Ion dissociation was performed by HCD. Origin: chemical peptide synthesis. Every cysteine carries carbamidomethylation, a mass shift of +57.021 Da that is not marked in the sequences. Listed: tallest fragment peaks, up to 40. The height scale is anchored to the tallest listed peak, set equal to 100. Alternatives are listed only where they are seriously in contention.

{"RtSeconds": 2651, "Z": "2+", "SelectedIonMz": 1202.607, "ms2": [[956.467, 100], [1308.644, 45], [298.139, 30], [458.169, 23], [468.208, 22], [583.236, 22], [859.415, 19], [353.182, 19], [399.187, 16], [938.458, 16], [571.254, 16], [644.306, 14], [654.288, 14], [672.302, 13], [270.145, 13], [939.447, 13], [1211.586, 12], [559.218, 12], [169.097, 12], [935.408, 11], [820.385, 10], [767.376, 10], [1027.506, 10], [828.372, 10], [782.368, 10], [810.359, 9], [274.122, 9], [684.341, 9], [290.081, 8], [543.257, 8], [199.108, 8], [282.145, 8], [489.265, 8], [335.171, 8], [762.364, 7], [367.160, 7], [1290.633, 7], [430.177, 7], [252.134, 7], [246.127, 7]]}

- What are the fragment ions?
    489.265 y(4)
  762.364 y(7) +SAD
  859.415 y(8) +P
  956.467 y(9) +P
  1027.506 y(10) +A
  1211.586 y(12) +PS
  1308.644 y(13) +P
  199.108 b(2) +TP
  270.145 b(3) +A
  399.187 b(4) +E
  559.218 b(5) +C
  672.302 b(6) +L
  938.458 y(9)-H2O
  939.447 y(9)-NH3
  1290.633 y(13)-H2O
  252.134 b(3)-H2O
  654.288 b(6)-H2O
  767.376 b(7)-H2O
  644.306 a(6)
  169.097 int PA
  246.127 int CL-CO
  274.122 int CL
  282.145 int PPS
  290.081 int EC
  298.139 int PAE
  353.182 int PPSA
  458.169 int PAEC
  468.208 int PPSAD
  571.254 int PAECL
  583.236 int PPSADD
  684.341 int PAECLL

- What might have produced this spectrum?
  TPAECLLTPLPPSAPPSADDNLK, 0.99